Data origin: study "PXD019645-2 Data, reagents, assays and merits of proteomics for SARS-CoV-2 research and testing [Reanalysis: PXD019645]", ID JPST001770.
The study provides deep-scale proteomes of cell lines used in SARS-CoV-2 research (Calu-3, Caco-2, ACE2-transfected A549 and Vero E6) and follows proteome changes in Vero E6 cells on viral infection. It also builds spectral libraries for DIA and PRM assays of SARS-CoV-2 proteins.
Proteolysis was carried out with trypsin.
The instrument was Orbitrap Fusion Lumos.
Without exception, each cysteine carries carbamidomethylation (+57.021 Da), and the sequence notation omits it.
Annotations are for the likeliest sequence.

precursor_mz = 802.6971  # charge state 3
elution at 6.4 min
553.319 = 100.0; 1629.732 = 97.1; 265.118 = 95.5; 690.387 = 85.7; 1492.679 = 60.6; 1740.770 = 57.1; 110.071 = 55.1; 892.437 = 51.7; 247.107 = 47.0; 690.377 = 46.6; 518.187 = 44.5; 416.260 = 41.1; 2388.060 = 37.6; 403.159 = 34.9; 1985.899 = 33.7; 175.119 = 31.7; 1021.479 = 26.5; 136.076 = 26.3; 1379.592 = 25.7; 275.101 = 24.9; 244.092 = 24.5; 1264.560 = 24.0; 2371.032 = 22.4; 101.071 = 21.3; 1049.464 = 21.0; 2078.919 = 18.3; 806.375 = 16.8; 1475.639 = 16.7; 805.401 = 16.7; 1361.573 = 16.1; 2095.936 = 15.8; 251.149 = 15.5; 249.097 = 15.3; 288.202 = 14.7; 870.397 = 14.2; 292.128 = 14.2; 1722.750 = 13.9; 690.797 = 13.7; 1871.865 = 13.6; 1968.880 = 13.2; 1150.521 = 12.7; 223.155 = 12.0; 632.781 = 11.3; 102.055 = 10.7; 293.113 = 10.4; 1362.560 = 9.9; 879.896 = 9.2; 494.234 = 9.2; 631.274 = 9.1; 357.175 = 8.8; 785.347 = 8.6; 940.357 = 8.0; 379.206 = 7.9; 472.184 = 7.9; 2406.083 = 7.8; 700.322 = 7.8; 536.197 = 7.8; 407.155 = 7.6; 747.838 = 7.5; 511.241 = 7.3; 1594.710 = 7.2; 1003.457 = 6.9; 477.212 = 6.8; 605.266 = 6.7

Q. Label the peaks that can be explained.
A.
175.119  y1
288.202  y2
416.260  y3
553.319  y4
690.377  y5
805.401  y6
892.437  y7
1021.479  y8
511.241  y8++
1150.521  y9
1264.560  y10
632.781  y10++
1379.592  y11
1492.679  y12
1629.732  y13
1985.899  y16
293.113  b2
536.197  b4
1003.457  y8-H2O
1361.573  y11-H2O
1362.560  y11-NH3
1475.639  y12-NH3
1740.770  y14-NH3
870.397  y14-H2O++
1968.880  y16-NH3
2095.936  y17-H2O
275.101  b2-H2O
403.159  b3-H2O
518.187  b4-H2O
631.274  b5-H2O
102.055  a1
265.118  a2
223.155  internal-HL-CO
244.092  internal-QD
251.149  internal-HL
292.128  internal-YQ
357.175  internal-QDL
379.206  internal-LQH
407.155  internal-YQD
494.234  internal-DLQH
101.071  imm. Q
110.071  imm. H
136.076  imm. Y

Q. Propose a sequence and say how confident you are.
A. EYQDLQHLDNEESDHHQLR
Conf.: 0.99
Other candidates: none found